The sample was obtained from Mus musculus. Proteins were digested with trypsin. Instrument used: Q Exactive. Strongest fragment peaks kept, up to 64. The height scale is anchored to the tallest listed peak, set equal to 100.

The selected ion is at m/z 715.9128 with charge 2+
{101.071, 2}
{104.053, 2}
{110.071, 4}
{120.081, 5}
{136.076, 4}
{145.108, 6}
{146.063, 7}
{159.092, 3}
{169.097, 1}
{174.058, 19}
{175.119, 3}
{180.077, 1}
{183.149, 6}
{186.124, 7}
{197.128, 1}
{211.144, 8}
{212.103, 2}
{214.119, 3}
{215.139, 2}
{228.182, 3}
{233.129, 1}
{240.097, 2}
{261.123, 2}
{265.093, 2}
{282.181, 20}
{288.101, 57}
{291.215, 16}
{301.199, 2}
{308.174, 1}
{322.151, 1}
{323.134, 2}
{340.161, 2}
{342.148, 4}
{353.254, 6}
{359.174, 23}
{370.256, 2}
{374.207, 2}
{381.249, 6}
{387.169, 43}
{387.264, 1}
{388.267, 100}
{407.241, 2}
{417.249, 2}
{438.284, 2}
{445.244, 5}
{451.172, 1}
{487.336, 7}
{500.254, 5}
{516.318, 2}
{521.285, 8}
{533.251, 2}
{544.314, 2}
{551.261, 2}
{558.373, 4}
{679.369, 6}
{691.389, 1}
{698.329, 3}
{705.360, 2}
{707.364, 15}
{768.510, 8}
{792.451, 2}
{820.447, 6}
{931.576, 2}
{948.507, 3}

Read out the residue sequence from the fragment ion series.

Precursor m/z 715.9128, charge 2+, neutral mass 1429.811 Da.

y-ion ladder, read starting at the C-terminus, from H2O plus a proton (19.018):
y1 291.215: +272.197 = K(+144.10)
y2 388.267: +97.052 = P
y3 487.336: +99.069 = V
y4 558.373: +71.037 = A
y6 768.510: +210.137 = a gap, perhaps L/I + P
y7 931.576: +163.066 = Y
Between the last y ion and the whole peptide (MH+): 499.24 = residues left unassigned

b ladder, starting at 1.007 for a proton, read from the N-terminus:
b1 174.058: +173.051 = M with the terminal +42.01
b2 288.101: +114.043 = N
b3 387.169: +99.068 = V
b4 500.254: +113.085 = L/I

Putting the steps together: (+42.01)-MNVLY<gap 210.137>AVPK(+144.10). This is not a full sequence. L is written for L/I.

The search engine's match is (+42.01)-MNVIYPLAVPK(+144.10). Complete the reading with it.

The gap of 210.137 is PL, calculated 210.137.
Calculated mass 1429.812 Da; observed 1429.811 Da.

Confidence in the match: 99%
Fragment annotation:
104.053  Imm-M
136.076  Imm-Y
145.108  whole tag
146.063  a1
174.058  b1
183.149  int PL-CO
186.124  int NV-CO
197.128  int VP
211.144  int PL
214.119  int NV
233.129  int YP-CO
261.123  int YP
282.181  int PLA
288.101  b2
291.215  y1
359.174  a3
370.256  y2-H2O
374.207  int IYP
381.249  int PLAV
387.169  b3
388.267  y2
445.244  int YPLA
487.336  y3
500.254  b4
558.373  y4
768.510  y6
931.576  y7